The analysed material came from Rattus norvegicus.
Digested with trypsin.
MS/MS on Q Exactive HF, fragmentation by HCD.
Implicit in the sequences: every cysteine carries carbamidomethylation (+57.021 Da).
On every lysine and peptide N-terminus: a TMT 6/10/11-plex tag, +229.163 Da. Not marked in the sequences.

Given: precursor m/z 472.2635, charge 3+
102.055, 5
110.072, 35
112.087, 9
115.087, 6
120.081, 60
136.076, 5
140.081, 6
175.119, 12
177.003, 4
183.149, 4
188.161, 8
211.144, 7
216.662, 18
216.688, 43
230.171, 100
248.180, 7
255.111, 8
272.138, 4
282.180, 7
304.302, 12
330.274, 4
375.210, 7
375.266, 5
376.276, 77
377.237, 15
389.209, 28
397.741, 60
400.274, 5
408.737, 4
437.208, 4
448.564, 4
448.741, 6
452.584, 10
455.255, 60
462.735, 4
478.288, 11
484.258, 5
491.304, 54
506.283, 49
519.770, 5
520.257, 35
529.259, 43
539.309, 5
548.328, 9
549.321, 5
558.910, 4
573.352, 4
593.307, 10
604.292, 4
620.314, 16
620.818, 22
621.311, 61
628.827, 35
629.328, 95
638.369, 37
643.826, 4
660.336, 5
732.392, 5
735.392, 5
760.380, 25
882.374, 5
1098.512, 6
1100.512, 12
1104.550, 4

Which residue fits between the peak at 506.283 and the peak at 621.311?
Subtraction gives 115.028, which matches the residue mass of aspartate (D) (115.027).

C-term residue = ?
Lysine [K].

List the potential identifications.
FEDRFDK - 99%

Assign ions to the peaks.
immonium E at 102.055; immonium R-NH3 at 112.087; immonium F at 120.081; tag ion at 230.171; int DR at 272.138; y1+ at 376.276; b1+ at 377.237; b4++ at 389.209; y4++ at 397.741; y5++ at 455.255; a2+ at 478.288; y2+ at 491.304; b2+ at 506.283; y6++ at 519.770; b6++ at 520.257; b3+ at 621.311; y3+ at 638.369; b4-NH3+ at 760.380

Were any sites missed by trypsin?
1 altogether: after R4.